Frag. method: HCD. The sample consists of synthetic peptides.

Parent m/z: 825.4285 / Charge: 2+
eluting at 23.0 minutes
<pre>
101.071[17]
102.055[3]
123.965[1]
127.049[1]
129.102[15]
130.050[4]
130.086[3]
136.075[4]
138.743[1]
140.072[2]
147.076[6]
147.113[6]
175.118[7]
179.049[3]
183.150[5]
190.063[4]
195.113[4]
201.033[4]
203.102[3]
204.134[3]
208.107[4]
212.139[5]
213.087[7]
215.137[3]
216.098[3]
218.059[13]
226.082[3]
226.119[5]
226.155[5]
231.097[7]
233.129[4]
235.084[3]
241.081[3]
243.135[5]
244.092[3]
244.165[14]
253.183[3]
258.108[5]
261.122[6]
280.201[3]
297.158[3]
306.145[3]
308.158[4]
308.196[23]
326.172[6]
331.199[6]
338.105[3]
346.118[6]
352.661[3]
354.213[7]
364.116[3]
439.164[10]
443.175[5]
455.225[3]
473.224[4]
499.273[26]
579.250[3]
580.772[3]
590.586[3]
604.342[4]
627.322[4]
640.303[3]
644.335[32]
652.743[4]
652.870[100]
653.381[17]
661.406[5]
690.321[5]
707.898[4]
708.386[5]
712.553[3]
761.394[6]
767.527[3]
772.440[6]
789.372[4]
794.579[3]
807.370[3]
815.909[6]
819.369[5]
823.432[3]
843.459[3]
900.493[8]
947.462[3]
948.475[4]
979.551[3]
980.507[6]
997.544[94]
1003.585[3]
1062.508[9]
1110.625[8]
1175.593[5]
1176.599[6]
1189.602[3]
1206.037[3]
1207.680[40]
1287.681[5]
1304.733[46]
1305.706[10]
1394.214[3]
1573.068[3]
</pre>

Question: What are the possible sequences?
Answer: GC[Carbamidomethyl]QPPLPGAKPGVSER
Estimated probability: 99%
Not ruled out: nothing close

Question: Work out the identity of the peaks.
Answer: 101.071 is Q immonium; 102.055 is E immonium; 175.118 is y1; 190.063 is a2; 195.113 is int. PP; 218.059 is b2; 226.119 is int. QP; 226.155 is int. KP; 308.196 is int. PPL; 346.118 is b3; 354.213 is int. PGAK; 443.175 is b4; 499.273 is y10^2+; 604.342 is y12^2+; 644.335 is y6; 652.870 is y13^2+; 707.898 is y14-H2O^2+; 708.386 is y14-NH3^2+; 772.440 is y7; 789.372 is b8-H2O; 807.370 is b8; 843.459 is y8; 900.493 is y9; 980.507 is y10-NH3; 997.544 is y10; 1110.625 is y11; 1207.680 is y12; 1304.733 is y13

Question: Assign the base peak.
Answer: m/z 652.870 corresponds to y13^2+, i.e. the last 13 residues (PPLPGAKPGVSER), charge 2+.

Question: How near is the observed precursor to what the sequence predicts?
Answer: Theory gives m/z 825.4250; the error is then +4.2 ppm.

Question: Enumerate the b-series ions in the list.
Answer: b2, b3, b4 and b8.

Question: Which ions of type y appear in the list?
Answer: y1, y6, y7, y8, y9, y10, y11, y12 and y13.